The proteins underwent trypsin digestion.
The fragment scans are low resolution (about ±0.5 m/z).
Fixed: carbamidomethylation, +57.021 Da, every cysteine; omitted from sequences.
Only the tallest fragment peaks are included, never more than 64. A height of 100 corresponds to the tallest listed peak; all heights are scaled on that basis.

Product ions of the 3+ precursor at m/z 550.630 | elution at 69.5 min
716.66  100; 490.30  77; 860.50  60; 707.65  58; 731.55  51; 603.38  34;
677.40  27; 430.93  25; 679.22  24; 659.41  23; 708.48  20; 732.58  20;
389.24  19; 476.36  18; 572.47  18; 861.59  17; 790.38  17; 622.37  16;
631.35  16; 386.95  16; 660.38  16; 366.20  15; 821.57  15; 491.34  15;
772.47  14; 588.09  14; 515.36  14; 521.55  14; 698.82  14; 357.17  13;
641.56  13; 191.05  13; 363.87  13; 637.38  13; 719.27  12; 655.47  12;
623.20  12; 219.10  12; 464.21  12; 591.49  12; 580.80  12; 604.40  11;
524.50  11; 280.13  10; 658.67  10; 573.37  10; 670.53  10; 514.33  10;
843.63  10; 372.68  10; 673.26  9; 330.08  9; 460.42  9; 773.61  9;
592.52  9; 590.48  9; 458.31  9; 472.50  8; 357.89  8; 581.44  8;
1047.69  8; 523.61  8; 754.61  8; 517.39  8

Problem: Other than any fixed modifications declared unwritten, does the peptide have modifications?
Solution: No, there is none to report.

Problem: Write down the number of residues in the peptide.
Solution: 15 residues in total.

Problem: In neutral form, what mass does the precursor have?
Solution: The neutral mass is 1648.868 Da, from (m/z − 1.00728) × 3.

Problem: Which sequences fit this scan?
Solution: AFSGLNSLEQLTLEK
How sure: 99%

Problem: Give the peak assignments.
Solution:
| m/z | ion |
|---|---|
| 219.10 | b_2+ |
| 366.20 | y_6++ |
| 389.24 | y_3+ |
| 430.93 | y_7++ |
| 458.31 | b_5-H2O+ |
| 460.42 | b_9++ |
| 476.36 | b_5+ |
| 490.30 | y_4+ |
| 491.34 | y_4+ M+1 |
| 524.50 | b_10++ |
| 580.80 | b_11++ |
| 588.09 | y_10++ |
| 603.38 | y_5+ |
| 604.40 | y_5+ M+1 |
| 622.37 | b_12-H2O++ |
| 631.35 | b_12++ |
| 677.40 | b_7+ |
| 716.66 | y_13++ |
| 731.55 | y_6+ |
| 732.58 | y_6+ M+1 |
| 790.38 | b_8+ |
| 860.50 | y_7+ |
| 861.59 | y_7+ M+1 |